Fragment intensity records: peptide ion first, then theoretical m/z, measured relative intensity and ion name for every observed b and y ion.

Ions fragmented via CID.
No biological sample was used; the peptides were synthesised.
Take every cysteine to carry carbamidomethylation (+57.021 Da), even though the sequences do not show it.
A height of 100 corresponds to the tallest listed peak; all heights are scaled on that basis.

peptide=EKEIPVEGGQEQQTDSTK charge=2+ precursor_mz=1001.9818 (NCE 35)
  1503.692:100 y14
  1178.528:27 y11
  1307.571:15 y12
  752.350:14 y14^2
  807.384:14 y7
  500.271:13 b4
  937.461:11 y17^2
  808.892:10 y15^2
  1668.771:7 b15
  335.193:6 y3
  825.435:6 b7
  936.427:6 y8
  1121.507:6 y10
  387.187:4 b3
  551.267:4 y5
  679.326:4 y6
  1616.776:4 y15
  928.929:3 b17^2
  1196.579:3 b11
  1406.639:3 y13
  450.219:2 y4
  696.393:2 b6
  882.457:2 b8
  1324.638:2 b12
  1452.697:2 b13
  1745.819:2 y16
  939.478:1 b9
  1064.485:1 y9

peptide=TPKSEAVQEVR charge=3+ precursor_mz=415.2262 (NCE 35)
  531.289:100 y4
  357.195:63 b7^2
  614.314:57 b6
  403.230:50 y3
  266.148:25 y4^2
  713.383:17 b7
  315.682:15 y5^2
  274.187:12 y2
  307.661:11 b6^2
  485.746:11 b9^2
  175.119:6 y1
  421.224:5 b8^2
  523.285:3 y9^2
  543.277:3 b5
  630.357:3 y5
  535.280:2 b10^2
  199.108:1 b2
  351.201:1 y6^2
  571.812:1 y10^2

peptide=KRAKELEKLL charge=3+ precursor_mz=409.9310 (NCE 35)
  548.846:100 b9^2
  492.303:63 b8^2
  484.335:58 b4
  363.735:21 b6^2
  372.729:21 y6^2
  132.102:19 y1
  242.671:19 b4^2
  502.324:19 y4
  615.408:17 y5
  245.186:15 y2
  307.193:13 b5^2
  356.240:13 b3
  373.281:13 y3
  308.207:10 y5^2
  428.256:10 b7^2
  726.462:10 b6
  613.378:8 b5
  855.505:8 b7
  285.203:6 b2
  472.295:6 y8^2
  744.450:6 y6
  436.776:4 y7^2

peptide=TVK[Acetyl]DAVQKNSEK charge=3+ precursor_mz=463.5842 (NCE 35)
  594.815:100 y10^2
  452.248:8 y8^2
  509.762:8 y9^2
  201.123:5 b2
  644.349:4 y11^2
  371.229:1 b3
  486.256:1 b4

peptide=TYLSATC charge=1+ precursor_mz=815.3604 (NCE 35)
  637.319:100 b6
  551.249:77 y5
  536.271:69 b5
  438.165:52 y4
  280.096:35 y2
  351.133:17 y3
  465.234:14 b4
  265.118:7 b2
  378.202:7 b3

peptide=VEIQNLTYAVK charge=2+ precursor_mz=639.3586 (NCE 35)
  525.303:100 y9^2
  1049.599:84 y9
  808.456:80 y7
  936.515:73 y8
  581.329:48 y5
  229.118:30 b2
  480.282:29 y4
  1131.604:24 b10
  694.413:22 y6
  342.202:12 b3
  697.388:12 b6
  1032.536:11 b9
  317.218:10 y3
  470.261:10 b4
  798.436:8 b7
  584.304:7 b5
  589.824:6 y10^2
  961.499:6 b8
  468.761:5 y8^2
  246.181:4 y2
  1178.642:3 y10